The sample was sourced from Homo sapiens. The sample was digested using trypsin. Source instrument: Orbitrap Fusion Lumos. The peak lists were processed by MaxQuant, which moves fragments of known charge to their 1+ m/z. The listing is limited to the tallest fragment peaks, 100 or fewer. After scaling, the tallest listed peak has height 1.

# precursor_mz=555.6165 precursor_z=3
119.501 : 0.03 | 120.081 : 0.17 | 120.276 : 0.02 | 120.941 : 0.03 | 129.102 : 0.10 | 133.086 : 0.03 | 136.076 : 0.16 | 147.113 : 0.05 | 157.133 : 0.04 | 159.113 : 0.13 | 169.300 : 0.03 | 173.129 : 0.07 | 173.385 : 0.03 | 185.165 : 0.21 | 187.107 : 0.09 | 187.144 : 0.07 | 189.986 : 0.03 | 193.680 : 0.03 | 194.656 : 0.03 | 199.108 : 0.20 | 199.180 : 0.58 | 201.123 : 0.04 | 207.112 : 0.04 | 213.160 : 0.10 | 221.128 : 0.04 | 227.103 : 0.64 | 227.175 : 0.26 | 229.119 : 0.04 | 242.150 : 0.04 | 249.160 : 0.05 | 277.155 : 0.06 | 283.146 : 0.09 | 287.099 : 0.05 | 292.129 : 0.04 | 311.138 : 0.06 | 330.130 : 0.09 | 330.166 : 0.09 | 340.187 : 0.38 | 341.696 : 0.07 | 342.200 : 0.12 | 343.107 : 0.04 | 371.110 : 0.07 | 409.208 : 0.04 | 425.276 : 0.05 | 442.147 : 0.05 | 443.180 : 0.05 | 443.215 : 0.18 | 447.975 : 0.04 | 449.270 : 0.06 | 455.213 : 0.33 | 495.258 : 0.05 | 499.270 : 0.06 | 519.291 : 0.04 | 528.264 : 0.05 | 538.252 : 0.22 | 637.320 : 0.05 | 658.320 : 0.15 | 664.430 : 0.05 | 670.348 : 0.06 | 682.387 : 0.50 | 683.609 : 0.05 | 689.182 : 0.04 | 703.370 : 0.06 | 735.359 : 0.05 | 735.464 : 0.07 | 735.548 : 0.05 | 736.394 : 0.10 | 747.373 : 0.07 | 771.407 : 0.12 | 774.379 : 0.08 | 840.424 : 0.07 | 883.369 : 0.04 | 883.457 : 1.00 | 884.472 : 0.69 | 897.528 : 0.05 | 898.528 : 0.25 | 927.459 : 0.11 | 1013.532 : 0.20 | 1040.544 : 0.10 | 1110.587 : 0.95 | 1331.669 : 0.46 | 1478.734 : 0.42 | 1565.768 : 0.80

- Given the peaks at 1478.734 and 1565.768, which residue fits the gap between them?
  The gap equals 87.034 and corresponds to serine (S), which has a residue mass of 87.032.

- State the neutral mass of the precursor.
  First m/z − 1.00728, then × 3: 1663.828 Da.

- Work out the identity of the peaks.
  120.081: immonium F; 136.076: immonium Y; 159.113: a2; 187.107: b2; 443.215: y3; 703.370: y5; 774.379: y12-H2O^2; 840.424: y6; 927.459: y7; 1040.544: y8; 1331.669: y10; 1478.734: y11; 1565.768: y12

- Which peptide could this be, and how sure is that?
  VSFYQLSHFLQC(cam)K(+8) (confidence 98%)